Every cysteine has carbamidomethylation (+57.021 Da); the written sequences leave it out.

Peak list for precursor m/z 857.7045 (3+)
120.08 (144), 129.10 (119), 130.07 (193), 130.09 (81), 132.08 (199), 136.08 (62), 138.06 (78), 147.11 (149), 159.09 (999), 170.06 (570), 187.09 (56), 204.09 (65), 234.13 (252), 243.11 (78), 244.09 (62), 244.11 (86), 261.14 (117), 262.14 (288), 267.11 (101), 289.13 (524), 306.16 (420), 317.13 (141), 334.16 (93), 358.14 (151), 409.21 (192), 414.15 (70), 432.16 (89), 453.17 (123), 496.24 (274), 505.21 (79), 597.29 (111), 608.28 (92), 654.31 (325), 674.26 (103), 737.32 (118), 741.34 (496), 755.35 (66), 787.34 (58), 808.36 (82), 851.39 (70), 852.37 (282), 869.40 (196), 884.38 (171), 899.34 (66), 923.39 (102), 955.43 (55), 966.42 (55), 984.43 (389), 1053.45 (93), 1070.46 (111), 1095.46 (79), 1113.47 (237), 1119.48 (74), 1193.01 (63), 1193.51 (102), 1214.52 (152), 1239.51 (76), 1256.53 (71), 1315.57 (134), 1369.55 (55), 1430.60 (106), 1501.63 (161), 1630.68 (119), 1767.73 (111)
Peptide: WFDNQIHEADTTEDQSGTSFDK (0.99)
Chemical formula: C110H155N29O43 | Theoretical neutral mass: 2570.0834 Da | Precursor mass error: +3.2 ppm | Bonds covered: 18 of 21 | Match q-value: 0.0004 | Measured neutral mass: 2570.092 Da | Residues the ladder does not order: D3-I6
Fragment matches:
120.08 144 imm(F)
129.10 119 y1-H2O
130.07 193 ?
130.09 81 y1-NH3
132.08 199 ?
136.08 62 ?
138.06 78 ?
147.11 149 y1
159.09 999 imm(W)
170.06 570 ?
187.09 56 ?
204.09 65 ?
234.13 252 ?
243.11 78 internal NQ
244.09 62 internal DQ
244.11 86 ?
261.14 117 ?
262.14 288 y2
267.11 101 internal HE
289.13 524 ?
306.16 420 a2
317.13 141 ?
334.16 93 b2
358.14 151 internal DNQ
409.21 192 y3
414.15 70 ?
432.16 89 ?
453.17 123 internal HEAD
496.24 274 y4
505.21 79 internal FDNQ
597.29 111 y5
608.28 92 ?
654.31 325 y6
674.26 103 b5-NH3
737.32 118 ?
741.34 496 y7
755.35 66 ?
787.34 58 b6-NH3
808.36 82 ?
851.39 70 y8-H2O
852.37 282 y8-NH3
869.40 196 y8
884.38 171 ?
899.34 66 ?
923.39 102 ?
955.43 55 ?
966.42 55 y9-H2O
984.43 389 y9
1053.45 93 b8-NH3
1070.46 111 ?
1095.46 79 y10-H2O
1113.47 237 y10
1119.48 74 y20++
1193.01 63 y21++
1193.51 102 y21++ isotope
1214.52 152 y11
1239.51 76 b10-NH3
1256.53 71 b10
1315.57 134 y12
1369.55 55 ?
1430.60 106 y13
1501.63 161 y14
1630.68 119 y15
1767.73 111 y16

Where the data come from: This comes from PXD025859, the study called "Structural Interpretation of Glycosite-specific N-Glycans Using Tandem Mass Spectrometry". The study develops StrucGP, an algorithm for interpreting site-specific N-glycan structures on intact glycopeptides from tandem mass spectra. Intact glycopeptides from mouse brain, Drosophila cells and a mixture of four standard glycoproteins were analysed, using different combinations of desalting and enrichment columns and exoglycosidase digestions (sialidase, fucosidase, hexosaminidase, galactosidase) to validate the structure assignments. The sample: organism: Mus musculus; material: brain; treatment: hexosaminidase. Peptides were produced with trypsin as the protease. Instrument: Orbitrap Fusion Lumos; fragmentation: HCD.